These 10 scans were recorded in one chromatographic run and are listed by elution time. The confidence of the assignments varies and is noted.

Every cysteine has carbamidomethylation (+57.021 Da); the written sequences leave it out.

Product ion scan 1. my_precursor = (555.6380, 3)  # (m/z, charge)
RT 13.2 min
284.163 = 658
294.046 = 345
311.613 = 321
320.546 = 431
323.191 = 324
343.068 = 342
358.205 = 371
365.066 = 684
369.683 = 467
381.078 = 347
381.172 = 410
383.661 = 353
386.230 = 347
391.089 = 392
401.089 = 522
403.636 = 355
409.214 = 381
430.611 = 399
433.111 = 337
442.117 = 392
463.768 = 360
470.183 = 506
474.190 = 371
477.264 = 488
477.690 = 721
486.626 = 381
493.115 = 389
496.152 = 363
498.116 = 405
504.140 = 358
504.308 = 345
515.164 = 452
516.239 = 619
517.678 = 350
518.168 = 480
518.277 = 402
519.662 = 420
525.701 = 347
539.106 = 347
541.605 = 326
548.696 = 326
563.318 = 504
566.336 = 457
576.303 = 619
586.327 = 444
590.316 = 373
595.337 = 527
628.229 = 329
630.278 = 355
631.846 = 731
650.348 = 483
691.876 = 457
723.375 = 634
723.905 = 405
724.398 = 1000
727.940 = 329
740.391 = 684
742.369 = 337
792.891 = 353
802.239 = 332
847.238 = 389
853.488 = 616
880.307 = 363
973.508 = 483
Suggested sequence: AFGKTVAHLQTVQHK
Probability correct: 40%
Also possible: AFGKTVAHIQTVQHK, probability 20%; something else, probability 40%
Peak assignments (best match):
740.391 → y6
853.488 → y7
723.905 → y13 2+
723.375 → y6-NH3
973.508 → y8-NH3
586.327 → b6-H2O

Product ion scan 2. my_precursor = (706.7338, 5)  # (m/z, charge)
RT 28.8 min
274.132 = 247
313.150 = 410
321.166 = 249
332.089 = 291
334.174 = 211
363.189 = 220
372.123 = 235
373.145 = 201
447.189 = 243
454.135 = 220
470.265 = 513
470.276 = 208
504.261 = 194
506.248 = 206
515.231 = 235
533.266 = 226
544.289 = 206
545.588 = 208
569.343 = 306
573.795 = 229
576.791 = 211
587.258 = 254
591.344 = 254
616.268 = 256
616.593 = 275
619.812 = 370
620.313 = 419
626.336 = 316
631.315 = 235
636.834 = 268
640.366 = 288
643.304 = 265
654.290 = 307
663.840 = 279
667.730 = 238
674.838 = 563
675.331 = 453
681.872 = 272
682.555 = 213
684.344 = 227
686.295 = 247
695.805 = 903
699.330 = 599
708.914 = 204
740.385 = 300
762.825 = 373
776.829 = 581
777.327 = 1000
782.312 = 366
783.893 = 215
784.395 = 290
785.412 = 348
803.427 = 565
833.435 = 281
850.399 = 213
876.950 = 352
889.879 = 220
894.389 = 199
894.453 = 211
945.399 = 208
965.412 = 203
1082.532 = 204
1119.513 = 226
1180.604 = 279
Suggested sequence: SEAAHPTTPHSASDYPQSVSLQSGPGHYAVPTPR
Probability correct: 90%
Peak assignments:
470.276 → y4
569.343 → y5
640.366 → y6
803.427 → y7
619.812 → y12 2+
740.385 → y14 2+
783.893 → y15 2+
833.435 → y16 2+
876.950 → y17 2+
515.231 → b10 2+
776.829 → b15 2+
785.412 → y7-H2O
674.838 → y13-H2O 2+
675.331 → y13-NH3 2+
686.295 → b14-H2O 2+
313.150 → PQS internal
334.174 → YAV internal
620.313 → y12 2+ 13C
777.327 → b15 2+ 13C
784.395 → y15 2+ 13C

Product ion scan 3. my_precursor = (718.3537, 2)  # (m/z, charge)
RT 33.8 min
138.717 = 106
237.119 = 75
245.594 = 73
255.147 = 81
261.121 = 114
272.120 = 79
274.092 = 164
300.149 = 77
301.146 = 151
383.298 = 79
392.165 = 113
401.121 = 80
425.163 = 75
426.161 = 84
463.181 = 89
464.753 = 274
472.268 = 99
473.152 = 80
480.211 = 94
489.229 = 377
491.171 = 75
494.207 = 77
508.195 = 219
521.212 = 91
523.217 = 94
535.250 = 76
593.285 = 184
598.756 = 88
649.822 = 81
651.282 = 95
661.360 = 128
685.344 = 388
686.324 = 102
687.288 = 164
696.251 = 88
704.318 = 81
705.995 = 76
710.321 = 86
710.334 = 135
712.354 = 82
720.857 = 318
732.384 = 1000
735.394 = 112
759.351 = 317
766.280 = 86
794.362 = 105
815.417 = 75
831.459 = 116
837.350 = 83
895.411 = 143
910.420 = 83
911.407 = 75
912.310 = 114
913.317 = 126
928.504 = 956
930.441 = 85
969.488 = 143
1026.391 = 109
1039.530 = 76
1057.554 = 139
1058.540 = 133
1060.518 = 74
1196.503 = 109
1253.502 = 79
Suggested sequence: TYNEPVPYIDPK
Probability correct: 90%
Peak assignments:
472.268 → y4
732.384 → y6
831.459 → y7
928.504 → y8
464.753 → y8 2+
1057.554 → y9
508.195 → b4
704.318 → b6
1039.530 → y9-H2O
491.171 → b4-NH3
686.324 → b6-H2O
687.288 → b6-NH3
1060.518 → b9-NH3
237.119 → a2
489.229 → PYID internal
685.344 → PVPYID internal

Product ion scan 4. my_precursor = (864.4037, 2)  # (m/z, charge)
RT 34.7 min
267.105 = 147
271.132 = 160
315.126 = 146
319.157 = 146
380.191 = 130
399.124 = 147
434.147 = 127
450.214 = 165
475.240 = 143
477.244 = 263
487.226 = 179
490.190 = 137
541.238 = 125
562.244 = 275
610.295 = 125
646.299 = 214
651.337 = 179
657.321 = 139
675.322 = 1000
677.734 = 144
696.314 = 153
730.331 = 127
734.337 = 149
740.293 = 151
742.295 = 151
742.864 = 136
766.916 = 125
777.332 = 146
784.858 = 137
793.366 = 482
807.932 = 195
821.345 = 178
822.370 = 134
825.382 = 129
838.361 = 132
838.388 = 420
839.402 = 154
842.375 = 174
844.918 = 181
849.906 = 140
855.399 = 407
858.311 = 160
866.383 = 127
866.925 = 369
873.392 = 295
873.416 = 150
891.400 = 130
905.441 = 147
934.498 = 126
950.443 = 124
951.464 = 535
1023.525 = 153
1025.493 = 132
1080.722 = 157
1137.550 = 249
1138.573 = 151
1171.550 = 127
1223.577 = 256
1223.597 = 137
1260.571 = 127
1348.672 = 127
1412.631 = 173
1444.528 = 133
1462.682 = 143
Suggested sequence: AAQSFSNALYLQDGDK
Probability correct: 90%
Peak assignments:
319.157 → y3
562.244 → y5
675.322 → y6
838.388 → y7
951.464 → y8
1223.597 → y11
793.366 → y14 2+
271.132 → b3
777.332 → b8
657.321 → y6-H2O
821.345 → y7-NH3
784.858 → y14-NH3 2+
487.226 → b5-H2O
873.416 → b9-NH3
855.399 → parent-H2O 2+

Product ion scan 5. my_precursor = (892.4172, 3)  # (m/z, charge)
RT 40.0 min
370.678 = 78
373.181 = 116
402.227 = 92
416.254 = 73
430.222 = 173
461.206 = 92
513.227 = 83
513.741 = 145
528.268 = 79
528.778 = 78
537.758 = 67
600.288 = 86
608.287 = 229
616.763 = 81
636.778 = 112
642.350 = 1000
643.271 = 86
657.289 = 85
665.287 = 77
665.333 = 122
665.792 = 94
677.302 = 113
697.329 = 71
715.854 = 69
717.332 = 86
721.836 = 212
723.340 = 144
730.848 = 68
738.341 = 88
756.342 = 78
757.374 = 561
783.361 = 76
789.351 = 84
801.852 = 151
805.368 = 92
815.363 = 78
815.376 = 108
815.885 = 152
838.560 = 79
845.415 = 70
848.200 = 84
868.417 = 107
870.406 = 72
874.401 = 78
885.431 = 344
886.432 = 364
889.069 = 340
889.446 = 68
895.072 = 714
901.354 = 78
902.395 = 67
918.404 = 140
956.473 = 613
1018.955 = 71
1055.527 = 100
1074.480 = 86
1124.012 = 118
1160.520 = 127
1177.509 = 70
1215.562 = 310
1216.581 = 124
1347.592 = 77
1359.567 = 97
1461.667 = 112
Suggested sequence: STGALGTTDNPSGSTICVAQDPEQLR
Probability correct: 90%
Peak assignments:
416.254 → y3
642.350 → y5
757.374 → y6
885.431 → y7
956.473 → y8
1055.527 → y9
528.268 → y9 2+
1215.562 → y10
608.287 → y10 2+
430.222 → b5
918.404 → b10
1347.592 → b15
370.678 → y6-NH3 2+
868.417 → y7-NH3
870.406 → y16-H2O 2+
402.227 → a5
886.432 → y7 13C

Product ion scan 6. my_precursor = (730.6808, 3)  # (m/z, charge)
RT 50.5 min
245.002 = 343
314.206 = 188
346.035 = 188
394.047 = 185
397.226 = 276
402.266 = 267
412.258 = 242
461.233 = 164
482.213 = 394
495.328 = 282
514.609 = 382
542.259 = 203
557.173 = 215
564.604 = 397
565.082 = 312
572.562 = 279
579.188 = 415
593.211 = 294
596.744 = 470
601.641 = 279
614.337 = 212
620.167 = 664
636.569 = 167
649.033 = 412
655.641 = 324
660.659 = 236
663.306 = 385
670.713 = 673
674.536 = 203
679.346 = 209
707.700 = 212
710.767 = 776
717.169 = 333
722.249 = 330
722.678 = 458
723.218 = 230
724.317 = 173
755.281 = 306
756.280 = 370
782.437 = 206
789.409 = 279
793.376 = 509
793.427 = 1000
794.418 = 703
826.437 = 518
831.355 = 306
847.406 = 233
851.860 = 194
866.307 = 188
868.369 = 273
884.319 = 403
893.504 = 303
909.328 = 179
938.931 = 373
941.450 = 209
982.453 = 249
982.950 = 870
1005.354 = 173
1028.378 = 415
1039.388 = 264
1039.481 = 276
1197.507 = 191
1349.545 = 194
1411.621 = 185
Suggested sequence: LISPEDYYTDTVPFHPAPK
Probability correct: 90%
Peak assignments:
412.258 → y4
793.427 → y7
397.226 → y7 2+
938.931 → y16 2+
982.453 → y17 2+
314.206 → b3
1197.507 → b10
679.346 → y6-NH3

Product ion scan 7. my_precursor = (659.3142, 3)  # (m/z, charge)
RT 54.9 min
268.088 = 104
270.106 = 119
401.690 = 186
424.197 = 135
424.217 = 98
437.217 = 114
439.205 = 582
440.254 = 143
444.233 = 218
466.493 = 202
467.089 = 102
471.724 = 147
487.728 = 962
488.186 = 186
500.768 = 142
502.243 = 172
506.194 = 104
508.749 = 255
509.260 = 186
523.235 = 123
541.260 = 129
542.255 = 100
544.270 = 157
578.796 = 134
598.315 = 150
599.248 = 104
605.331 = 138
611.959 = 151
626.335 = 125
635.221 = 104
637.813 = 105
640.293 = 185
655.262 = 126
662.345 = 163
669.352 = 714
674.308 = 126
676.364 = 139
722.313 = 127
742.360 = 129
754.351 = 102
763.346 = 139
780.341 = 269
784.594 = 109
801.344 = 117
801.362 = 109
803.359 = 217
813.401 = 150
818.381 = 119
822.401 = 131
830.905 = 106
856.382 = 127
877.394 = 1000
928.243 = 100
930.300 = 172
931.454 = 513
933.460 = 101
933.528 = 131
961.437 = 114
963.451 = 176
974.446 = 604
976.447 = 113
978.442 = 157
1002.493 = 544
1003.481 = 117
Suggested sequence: FWKPGDSLAPPEVDFDR
Probability correct: 90%
Peak assignments:
437.217 → y3
780.341 → y6
877.394 → y7
439.205 → y7 2+
974.446 → y8
487.728 → y8 2+
523.235 → y9 2+
818.381 → b7
931.454 → b8
1002.493 → b9
444.233 → b3-H2O
598.315 → b5-H2O
801.362 → b7-NH3
270.106 → PGD internal

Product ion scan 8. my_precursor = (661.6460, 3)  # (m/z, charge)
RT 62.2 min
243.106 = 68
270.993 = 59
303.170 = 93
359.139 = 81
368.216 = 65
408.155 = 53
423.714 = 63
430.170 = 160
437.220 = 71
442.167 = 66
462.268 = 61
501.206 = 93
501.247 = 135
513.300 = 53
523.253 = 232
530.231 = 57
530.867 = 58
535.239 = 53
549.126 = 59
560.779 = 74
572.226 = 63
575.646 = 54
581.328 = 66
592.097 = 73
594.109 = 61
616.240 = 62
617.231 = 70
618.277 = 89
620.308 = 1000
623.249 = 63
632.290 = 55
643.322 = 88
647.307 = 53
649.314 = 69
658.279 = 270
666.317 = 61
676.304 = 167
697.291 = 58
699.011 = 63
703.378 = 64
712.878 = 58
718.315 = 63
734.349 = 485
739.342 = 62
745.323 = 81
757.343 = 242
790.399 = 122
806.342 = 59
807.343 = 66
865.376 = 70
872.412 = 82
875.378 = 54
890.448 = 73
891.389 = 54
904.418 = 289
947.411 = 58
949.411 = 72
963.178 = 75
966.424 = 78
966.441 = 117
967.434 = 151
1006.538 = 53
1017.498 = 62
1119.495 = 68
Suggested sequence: LDPTCAVFITMNPGYAGR
Probability correct: 90%
Peak assignments:
303.170 → y3
523.253 → y5
620.308 → y6
734.349 → y7
865.376 → y8
966.441 → y9
658.279 → b6
757.343 → b7
904.418 → b8
1017.498 → b9
949.411 → y9-NH3
739.342 → b7-H2O
430.170 → PTCA internal
676.304 → PTCAVF internal

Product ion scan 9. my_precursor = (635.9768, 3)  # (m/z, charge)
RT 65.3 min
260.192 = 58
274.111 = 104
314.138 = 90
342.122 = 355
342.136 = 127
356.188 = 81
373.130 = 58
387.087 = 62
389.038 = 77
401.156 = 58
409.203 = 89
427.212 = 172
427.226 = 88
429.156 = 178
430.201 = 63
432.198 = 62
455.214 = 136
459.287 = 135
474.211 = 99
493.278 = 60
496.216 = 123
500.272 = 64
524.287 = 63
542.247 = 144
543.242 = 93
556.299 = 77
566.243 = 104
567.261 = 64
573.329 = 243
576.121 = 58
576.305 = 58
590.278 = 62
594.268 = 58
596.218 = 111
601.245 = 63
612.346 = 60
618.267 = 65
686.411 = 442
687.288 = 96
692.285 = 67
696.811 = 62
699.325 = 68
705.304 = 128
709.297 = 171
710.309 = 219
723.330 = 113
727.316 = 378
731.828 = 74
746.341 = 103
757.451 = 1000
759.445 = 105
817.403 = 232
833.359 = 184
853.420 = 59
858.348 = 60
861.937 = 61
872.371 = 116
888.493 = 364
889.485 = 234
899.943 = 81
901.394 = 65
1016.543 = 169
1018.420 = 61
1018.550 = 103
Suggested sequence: GQSPEDIYQMALNQALK
Probability correct: 99%
Peak assignments:
260.192 → y2
459.287 → y4
573.329 → y5
686.411 → y6
757.451 → y7
888.493 → y8
1016.543 → y9
817.403 → y14 2+
727.316 → b7
556.299 → y5-NH3
596.218 → b6-H2O
872.371 → b8-H2O
699.325 → a7
342.122 → PED internal
356.188 → LNQ internal
427.226 → ALNQ internal
429.156 → SPED internal
618.267 → PEDIY internal

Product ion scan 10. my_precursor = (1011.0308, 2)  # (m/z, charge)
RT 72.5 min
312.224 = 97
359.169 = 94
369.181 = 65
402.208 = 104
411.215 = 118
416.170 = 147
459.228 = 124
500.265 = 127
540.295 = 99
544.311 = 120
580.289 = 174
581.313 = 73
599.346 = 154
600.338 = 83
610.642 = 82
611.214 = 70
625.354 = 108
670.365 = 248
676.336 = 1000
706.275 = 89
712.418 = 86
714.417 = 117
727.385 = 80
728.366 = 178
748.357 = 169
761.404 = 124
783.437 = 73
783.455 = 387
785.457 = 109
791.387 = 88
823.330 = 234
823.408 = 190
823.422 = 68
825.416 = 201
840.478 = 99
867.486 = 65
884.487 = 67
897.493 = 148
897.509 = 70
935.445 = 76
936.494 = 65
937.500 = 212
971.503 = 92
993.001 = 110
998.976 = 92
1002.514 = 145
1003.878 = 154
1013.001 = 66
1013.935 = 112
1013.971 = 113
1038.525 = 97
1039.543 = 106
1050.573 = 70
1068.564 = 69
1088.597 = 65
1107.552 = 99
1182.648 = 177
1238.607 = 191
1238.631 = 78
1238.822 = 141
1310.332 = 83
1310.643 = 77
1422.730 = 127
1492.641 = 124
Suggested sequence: LADTVVLAGGSTLFPGFAER
Probability correct: 90%
Peak assignments:
676.336 → y6
823.408 → y7
936.494 → y8
1238.607 → y12
1422.730 → y14
761.404 → y15 2+
500.265 → b5
599.346 → b6
712.418 → b7
783.455 → b8
840.478 → b9
897.509 → b10
1107.552 → y10-NH3
1002.514 → parent-NH3 2+
312.224 → VVL internal

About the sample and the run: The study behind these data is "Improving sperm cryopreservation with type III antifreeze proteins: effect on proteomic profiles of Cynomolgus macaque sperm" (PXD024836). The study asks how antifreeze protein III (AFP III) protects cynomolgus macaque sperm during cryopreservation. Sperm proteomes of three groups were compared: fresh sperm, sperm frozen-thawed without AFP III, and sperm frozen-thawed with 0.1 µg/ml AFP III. The sample: organism: Macaca fascicularis; material: sperm. Proteolysis: trypsin. For these measurements the instrument was timsTOF Pro.